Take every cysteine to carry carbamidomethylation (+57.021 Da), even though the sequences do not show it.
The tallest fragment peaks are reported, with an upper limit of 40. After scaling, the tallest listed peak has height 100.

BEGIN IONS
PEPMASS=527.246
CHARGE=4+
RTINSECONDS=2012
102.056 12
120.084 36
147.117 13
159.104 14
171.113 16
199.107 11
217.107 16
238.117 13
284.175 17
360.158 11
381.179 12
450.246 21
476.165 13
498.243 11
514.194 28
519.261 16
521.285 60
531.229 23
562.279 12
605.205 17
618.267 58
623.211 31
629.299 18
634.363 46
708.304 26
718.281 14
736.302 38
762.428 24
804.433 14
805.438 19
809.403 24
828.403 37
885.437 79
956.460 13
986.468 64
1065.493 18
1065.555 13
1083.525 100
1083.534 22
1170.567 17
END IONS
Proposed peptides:
#1 EEFCGLLSSPTGPLSSCHK | confident, 99%
Modified residues: only the fixed ones
Share of listed intensity explained: 59%
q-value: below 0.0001
From protein: IgGFc-binding protein (FCGBP, Q9Y6R7)
Labelled peaks: 102.06 is a1, 120.08 is imm F, 171.11 is internal-GL, 199.11 is internal-PT, 284.18 is y2, 531.23 is y4, 605.21 is b5-H2O, 618.27 is y5, 623.21 is b5, 629.30 is y12^2+, 708.30 is a6, 718.28 is b6-H2O, 736.30 is b6, 828.40 is y7, 885.44 is y8, 986.47 is y9, 1083.53 is y10, 1170.57 is y11
Likely co-fragmented peptide: ESISVSSEQLAQFR [z=3] - 450.25 is y3, 521.29 is y4, 634.36 is y5, 762.43 is y6

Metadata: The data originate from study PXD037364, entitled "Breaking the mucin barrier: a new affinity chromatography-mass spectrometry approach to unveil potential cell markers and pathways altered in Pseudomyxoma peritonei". Organisms in this study: Homo sapiens and Trypanosoma cruzi cruzi. The protein sample was treated with trypsin for digestion. Acquisition instrument: TripleTOF 6600.